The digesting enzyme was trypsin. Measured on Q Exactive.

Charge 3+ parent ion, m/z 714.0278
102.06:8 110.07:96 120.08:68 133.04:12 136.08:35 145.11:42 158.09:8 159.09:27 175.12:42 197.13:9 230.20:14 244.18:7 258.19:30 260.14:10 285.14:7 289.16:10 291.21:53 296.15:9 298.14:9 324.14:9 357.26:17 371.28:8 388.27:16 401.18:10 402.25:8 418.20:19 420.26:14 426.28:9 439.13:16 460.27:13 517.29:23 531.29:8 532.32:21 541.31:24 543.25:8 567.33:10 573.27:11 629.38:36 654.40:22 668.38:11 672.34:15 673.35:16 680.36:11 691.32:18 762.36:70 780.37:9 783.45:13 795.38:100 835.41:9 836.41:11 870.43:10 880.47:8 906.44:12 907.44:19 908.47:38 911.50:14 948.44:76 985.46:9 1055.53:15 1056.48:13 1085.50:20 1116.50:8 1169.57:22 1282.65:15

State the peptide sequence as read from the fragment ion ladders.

The precursor sits at m/z 714.0278 with charge 3+, so the neutral mass is 2139.062 Da.

y series, C-terminal end first, starting from the mass of water plus a proton (19.018):
y1 291.21: +272.19 = K(+144.10)
y2 420.26: +129.05 = E
y3 567.33: +147.07 = F
y4 668.38: +101.05 = T
y6 870.43: +202.05 = a gap that could be D + S
y7 985.46: +115.03 = D
y8 1116.50: +131.04 = M
From the last y ion to the whole peptide (MH+): 1023.57 = unidentified residues

Starting from a proton (1.007), the b series reads from the N-terminus:
b1 244.18: +243.17 = V with the terminal +144.10
b? 541.31: +297.13 = unidentified residues
b? 654.40: +113.09 = L/I
b? 783.45: +129.05 = E
b? 911.50: +128.05 = Q

From b 911.50, y 1116.50 and the neutral mass: 113.08 = L/I

Reading, N- to C-terminus: (itraq4)-V{297.13}LEQLMD{202.05}TFEK(itraq4) (unresolved stretches are given as masses). Each L may be isoleucine.

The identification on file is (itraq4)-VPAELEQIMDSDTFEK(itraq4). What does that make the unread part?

PAE weighs 297.132, for the gap of 297.13.
SD weighs 202.059, for the gap of 202.05.
Its calculated mass is 2139.065 Da, and the precursor gives 2139.062.

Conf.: very strong, 99%
Fragment annotation: {"y1": 291.21, "y2": 420.26, "y3": 567.33, "y4": 668.38, "y6": 870.43, "y7": 985.46, "y8": 1116.50, "b1": 244.18, "b4": 541.31, "b5": 654.40, "b6": 783.45, "b7": 911.50, "y2-H2O": 402.25, "imm E": 102.06, "imm F": 120.08, "tag ion": 145.11}